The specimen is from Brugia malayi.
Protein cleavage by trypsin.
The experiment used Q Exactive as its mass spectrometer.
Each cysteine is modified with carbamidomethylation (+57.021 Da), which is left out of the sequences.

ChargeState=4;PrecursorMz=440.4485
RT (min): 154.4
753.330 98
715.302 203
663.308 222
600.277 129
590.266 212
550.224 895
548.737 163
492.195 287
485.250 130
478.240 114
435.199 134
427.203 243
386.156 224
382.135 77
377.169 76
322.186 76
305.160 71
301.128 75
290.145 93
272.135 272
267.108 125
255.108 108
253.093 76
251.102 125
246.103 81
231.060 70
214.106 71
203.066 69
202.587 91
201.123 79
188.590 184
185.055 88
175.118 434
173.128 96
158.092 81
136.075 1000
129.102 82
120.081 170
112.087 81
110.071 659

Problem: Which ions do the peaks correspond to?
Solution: {"y1 +R": 175.118, "y2 +D": 290.145, "y3 +H": 427.203, "y3^2": 214.106, "y4 +Y": 590.266, "y5 +Y": 753.330, "y5^2": 377.169, "y7^2 +DD": 492.195, "y8^2 +L": 548.737, "b2 +RD": 272.135, "b3 +Y": 435.199, "b4 +D": 550.224, "b5 +L": 663.308, "y1-NH3": 158.092, "b2-NH3": 255.108, "int(DD-CO)": 203.066, "int(DD)": 231.060, "int(HD)": 253.093, "int(YH)": 301.128, "imm. H": 110.071, "imm. R-NH3": 112.087, "imm. Y": 136.075}

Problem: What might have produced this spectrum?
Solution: RDYDLLDDYYHDR, 0.99

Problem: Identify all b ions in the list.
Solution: b2, b3, b4 and b5.

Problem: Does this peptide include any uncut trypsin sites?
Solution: 1 in total, after R1.

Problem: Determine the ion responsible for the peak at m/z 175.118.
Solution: The identity of the m/z 175.118 peak is y1: the last residue (R), charge 1+.